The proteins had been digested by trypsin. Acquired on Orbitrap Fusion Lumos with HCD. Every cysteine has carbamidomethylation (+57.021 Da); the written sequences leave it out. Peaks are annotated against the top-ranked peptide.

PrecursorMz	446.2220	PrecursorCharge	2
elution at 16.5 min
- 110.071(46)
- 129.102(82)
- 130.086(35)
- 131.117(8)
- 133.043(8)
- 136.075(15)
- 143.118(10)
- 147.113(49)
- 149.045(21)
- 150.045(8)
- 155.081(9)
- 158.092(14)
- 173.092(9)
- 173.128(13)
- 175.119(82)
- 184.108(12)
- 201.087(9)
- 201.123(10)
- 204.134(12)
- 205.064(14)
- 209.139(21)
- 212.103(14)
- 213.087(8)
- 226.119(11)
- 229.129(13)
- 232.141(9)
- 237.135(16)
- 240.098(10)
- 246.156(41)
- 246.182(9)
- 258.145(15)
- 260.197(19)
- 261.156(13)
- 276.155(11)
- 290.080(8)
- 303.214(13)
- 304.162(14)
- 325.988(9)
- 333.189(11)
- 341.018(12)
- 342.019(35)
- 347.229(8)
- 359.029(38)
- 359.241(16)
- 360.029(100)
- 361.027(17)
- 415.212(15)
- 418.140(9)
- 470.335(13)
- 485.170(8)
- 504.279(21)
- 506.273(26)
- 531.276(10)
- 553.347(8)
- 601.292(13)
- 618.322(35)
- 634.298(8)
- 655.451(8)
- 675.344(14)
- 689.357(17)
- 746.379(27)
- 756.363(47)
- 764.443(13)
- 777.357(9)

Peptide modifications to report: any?
No modifications to list.

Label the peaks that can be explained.
y1 = 147.11; y2 = 204.13; y3 = 261.16; y6 = 504.28; y8 = 618.32; y9 = 689.36; y1-H2O = 129.10; y1-NH3 = 130.09; y8-NH3 = 601.29

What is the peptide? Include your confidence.
#1 MAAGGSGVGGK [very strong]

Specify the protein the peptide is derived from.
Ribosome biogenesis protein NOP53 (NOP53, Q9NZM5), residues 1 to 11.

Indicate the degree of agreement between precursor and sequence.
Using the theoretical m/z of 446.2213, one obtains an error of +1.6 ppm.